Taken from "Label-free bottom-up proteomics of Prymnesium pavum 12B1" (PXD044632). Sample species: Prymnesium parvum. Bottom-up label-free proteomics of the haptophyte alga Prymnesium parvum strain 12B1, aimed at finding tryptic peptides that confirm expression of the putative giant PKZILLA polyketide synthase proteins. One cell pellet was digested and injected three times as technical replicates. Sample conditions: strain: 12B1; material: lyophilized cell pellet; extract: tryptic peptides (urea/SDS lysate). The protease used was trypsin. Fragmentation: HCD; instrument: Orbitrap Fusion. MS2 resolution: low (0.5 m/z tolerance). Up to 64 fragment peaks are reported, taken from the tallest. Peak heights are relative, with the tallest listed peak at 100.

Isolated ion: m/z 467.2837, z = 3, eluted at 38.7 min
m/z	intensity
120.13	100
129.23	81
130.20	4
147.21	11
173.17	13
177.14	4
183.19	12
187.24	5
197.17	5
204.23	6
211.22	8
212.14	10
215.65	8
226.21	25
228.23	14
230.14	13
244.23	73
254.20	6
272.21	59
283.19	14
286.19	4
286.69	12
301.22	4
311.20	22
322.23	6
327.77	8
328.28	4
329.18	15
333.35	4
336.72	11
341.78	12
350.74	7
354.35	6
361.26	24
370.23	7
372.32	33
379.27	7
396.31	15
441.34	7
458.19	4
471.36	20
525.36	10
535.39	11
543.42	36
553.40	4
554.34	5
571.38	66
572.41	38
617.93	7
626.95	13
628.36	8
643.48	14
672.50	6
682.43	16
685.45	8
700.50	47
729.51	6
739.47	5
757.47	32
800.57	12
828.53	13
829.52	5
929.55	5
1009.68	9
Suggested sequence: YGRPLLGATVKPK (prob. 99%)
Modified residues: none; Elemental formula: C65H110N18O16; Calculated monoisotopic mass: 1398.8347 Da; Precursor error: -3.9 ppm; Matched intensity: 48%; Bond coverage: 7 of 12; Protein's organism: Prymnesium parvum; Neutral mass: 1398.829 Da
Identified fragments:
- y1-H2O, 129.23
- y1, 147.21
- y2-H2O, 226.21
- y2, 244.23
- y8+++, 272.21
- y5++, 286.69
- y6++, 322.23
- b6-H2O++ or y7-H2O++, 341.78
- y3-H2O, 354.35
- b7-H2O++, 370.23
- y3, 372.32
- b7++, 379.27
- y4, 471.36
- y5-H2O, 554.34
- y5, 572.41
- y6, 643.48
- y7 or b6, 700.50
- b7-H2O, 739.47
- b7, 757.47
- b8, 828.53
- b8 13C, 829.52
- b9, 929.55